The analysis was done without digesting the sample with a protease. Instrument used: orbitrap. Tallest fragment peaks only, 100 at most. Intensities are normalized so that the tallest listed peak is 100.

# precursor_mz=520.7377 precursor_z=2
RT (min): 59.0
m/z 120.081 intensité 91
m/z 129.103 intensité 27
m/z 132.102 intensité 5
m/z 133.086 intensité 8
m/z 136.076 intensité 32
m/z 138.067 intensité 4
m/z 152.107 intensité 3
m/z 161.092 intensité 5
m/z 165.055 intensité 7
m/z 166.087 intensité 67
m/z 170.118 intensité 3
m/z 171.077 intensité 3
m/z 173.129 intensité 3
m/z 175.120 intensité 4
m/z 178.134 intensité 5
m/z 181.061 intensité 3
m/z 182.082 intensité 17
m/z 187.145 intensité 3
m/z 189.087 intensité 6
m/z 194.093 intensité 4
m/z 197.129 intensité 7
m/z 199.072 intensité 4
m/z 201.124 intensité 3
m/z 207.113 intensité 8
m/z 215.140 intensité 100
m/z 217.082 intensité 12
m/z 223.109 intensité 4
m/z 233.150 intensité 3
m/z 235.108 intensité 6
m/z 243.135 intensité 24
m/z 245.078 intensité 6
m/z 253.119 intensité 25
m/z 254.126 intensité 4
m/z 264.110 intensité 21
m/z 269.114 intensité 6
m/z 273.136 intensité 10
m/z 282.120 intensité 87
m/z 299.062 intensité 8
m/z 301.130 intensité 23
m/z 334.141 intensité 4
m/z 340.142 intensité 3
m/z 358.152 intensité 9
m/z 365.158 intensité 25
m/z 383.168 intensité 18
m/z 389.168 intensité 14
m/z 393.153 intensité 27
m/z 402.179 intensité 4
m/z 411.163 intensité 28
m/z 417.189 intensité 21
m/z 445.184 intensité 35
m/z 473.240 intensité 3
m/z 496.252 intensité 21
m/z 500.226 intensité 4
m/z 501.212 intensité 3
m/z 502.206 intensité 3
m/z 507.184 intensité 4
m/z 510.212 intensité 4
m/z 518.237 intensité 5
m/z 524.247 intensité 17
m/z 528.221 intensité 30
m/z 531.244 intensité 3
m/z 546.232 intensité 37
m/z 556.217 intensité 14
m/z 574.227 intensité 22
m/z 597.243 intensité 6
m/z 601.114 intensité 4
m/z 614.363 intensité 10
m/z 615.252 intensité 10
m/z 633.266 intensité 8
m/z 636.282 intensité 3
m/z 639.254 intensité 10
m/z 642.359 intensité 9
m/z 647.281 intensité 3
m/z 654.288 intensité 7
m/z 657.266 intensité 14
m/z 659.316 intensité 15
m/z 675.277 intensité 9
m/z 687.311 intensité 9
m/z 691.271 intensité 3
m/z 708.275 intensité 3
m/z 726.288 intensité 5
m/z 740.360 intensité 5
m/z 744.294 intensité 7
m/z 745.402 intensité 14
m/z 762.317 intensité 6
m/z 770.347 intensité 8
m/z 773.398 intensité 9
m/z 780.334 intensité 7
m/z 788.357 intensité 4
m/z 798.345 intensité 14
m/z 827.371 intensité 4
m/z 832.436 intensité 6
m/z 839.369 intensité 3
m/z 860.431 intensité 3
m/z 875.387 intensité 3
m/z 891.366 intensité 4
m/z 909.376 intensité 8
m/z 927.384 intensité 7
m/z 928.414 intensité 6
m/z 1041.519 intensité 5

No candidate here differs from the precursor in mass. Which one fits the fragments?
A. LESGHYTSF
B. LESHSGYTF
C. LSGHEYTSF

Candidate A.

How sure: high, 99%
Identified fragments:
120.081	F immonium
136.076	Y immonium
166.087	y1
215.140	a2
235.108	y2-H2O
243.135	b2
253.119	y2
264.110	internal SGH-H2O
282.120	internal SGH
358.152	internal GHY
402.179	internal HYT
411.163	internal ESGH
445.184	internal SGHY
496.252	a5
524.247	b5
636.282	y5-H2O
654.288	y5
659.316	a6
687.311	b6
770.347	b7-H2O
780.334	y7-H2O
788.357	b7
798.345	y7
875.387	b8
909.376	y8-H2O
927.384	y8